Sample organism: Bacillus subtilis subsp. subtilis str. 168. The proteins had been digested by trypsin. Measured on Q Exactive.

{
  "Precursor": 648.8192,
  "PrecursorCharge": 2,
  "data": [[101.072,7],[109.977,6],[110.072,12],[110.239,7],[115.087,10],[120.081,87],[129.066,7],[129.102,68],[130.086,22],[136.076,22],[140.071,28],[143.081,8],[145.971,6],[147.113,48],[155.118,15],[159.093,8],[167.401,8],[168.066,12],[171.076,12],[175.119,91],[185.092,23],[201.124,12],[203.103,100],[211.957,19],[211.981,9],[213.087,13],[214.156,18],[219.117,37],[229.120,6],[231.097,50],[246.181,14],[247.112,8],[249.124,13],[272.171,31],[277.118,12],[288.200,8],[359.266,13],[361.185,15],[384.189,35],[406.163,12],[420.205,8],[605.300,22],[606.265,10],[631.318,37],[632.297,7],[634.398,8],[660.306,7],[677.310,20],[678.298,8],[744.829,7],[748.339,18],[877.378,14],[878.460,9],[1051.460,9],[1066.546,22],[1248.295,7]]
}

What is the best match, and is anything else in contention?
TETSEDGAFLVK
Confidence: 0.99

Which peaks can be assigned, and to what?
immonium F 120.081; y1-H2O 129.102; y1-NH3 130.086; y1 147.113; a2 203.103; b2-H2O 213.087; b2 231.097; y2 246.181; y3 359.266; y6 634.398; y8 878.460; b10 1051.460; y10 1066.546